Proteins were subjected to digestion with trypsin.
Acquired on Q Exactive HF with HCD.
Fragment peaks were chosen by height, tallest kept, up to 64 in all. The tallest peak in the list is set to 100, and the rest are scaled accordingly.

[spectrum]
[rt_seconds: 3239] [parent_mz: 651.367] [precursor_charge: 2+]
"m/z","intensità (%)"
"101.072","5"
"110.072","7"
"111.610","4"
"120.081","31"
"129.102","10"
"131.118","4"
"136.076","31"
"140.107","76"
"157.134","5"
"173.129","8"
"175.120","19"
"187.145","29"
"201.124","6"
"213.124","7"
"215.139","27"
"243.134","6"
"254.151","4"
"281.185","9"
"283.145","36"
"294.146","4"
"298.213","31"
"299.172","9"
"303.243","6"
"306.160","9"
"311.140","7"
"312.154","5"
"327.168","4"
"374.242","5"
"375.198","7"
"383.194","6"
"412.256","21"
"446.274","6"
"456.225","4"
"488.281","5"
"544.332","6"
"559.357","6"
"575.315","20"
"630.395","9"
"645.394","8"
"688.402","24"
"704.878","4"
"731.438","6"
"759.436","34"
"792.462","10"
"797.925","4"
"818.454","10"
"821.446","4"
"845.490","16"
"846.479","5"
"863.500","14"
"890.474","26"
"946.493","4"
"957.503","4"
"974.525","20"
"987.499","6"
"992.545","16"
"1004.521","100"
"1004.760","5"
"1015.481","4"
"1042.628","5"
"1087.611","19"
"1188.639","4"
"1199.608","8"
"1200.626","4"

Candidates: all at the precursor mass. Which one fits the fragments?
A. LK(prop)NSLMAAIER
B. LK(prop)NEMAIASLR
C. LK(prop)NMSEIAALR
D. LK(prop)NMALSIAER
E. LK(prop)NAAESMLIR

Choose D, LK(prop)NMALSIAER.

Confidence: 0.90
Assigned peaks: 1004.521 (y9); 759.436 (y7); 298.213 (b2); 890.474 (y8); 688.402 (y6); 412.256 (b3); 575.315 (y5); 175.120 (y1); 281.185 (b2-NH3); 375.198 (y3); 987.499 (y9-NH3); 488.281 (y4); 1188.639 (y10)